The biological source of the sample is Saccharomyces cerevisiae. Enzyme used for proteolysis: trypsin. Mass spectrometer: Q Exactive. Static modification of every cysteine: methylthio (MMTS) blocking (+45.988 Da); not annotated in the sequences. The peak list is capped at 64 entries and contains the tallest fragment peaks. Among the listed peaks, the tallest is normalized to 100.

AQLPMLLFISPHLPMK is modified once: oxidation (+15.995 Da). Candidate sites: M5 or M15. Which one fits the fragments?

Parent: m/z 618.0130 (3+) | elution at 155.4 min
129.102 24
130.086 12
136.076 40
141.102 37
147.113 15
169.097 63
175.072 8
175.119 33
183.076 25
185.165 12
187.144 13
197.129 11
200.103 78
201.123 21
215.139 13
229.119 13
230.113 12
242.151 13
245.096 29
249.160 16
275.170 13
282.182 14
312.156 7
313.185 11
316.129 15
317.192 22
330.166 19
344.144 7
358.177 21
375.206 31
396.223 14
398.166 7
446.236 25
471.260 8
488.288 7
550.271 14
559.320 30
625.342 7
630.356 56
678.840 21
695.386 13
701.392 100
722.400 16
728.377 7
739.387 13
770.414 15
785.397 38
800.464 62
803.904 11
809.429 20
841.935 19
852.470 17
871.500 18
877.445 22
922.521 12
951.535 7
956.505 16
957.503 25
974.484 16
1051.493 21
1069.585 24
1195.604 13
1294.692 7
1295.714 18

The answer is M5, corresponding to AQLPM[Oxidation]LLFISPHLPMK. Placement on M5 fits y3 at 375.206, y7 at 809.429 and y9 at 1069.585; placement on M15 does not.

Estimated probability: 99%
Peak assignments: 129.102 y1-H2O | 130.086 y1-NH3 | 147.113 y1 | 183.076 b2-NH3 | 200.103 b2 | 313.185 b3 | 358.177 y3-NH3 | 375.206 y3 | 471.260 y4-NH3 | 488.288 y4 | 625.342 y5 | 722.400 y6 | 770.414 y13++ | 809.429 y7 | 922.521 y8 | 1069.585 y9